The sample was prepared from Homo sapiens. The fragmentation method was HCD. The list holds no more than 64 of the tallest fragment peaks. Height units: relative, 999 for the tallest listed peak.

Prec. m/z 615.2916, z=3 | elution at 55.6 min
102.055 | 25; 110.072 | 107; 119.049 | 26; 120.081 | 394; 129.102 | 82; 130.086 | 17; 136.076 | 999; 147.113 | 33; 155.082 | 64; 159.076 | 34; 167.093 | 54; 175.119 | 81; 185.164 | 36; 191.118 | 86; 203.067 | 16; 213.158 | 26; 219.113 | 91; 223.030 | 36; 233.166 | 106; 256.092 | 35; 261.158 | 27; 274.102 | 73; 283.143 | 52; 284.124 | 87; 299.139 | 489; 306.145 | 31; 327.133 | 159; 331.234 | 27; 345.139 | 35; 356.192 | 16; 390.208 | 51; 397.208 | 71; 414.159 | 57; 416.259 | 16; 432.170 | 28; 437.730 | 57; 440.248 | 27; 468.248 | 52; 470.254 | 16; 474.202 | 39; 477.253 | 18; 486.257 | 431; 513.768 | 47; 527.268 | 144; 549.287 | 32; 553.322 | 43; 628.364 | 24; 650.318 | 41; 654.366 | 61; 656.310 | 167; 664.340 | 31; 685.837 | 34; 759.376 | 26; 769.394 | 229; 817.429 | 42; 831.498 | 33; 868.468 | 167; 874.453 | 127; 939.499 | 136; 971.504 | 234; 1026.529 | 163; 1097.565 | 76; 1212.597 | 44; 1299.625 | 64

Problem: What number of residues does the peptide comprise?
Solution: Its length is 16 residues.

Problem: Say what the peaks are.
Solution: 175.119 -> y(1) | 390.208 -> y(3) | 527.268 -> y(4) | 656.310 -> y(5) | 769.394 -> y(6) | 868.468 -> y(7) | 939.499 -> y(8) | 470.254 -> y(8)(2+) | 1026.529 -> y(9) | 513.768 -> y(9)(2+) | 1097.565 -> y(10) | 549.287 -> y(10)(2+) | 1212.597 -> y(11) | 1299.625 -> y(12) | 650.318 -> y(12)(2+) | 685.837 -> y(13)(2+) | 759.376 -> y(14)(2+) | 327.133 -> b(2) | 474.202 -> b(3) | 299.139 -> a(2) | 159.076 -> internal AS | 185.164 -> internal VI-CO | 191.118 -> internal FA-CO | 203.067 -> internal SD | 213.158 -> internal VI | 219.113 -> internal FA | 256.092 -> internal ASD-H2O | 274.102 -> internal ASD | 306.145 -> internal FAS | 345.139 -> internal ASDA | 102.055 -> imm. E | 110.072 -> imm. H | 120.081 -> imm. F | 136.076 -> imm. Y

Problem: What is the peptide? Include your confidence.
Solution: YYFASDASAVIEHTNR
Est. probability: 0.99
Could also be: none in contention

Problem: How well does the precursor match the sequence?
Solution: -0.4 ppm, based on a calculated m/z of 615.2918.

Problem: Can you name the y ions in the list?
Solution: y1, y3, y4, y5, y6, y7, y8, y9, y10, y11, y12, y13 and y14.

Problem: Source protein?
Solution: Glutamine--fructose-6-phosphate aminotransferase [isomerizing] 1 (GFPT1, Q06210), residues 275 to 290.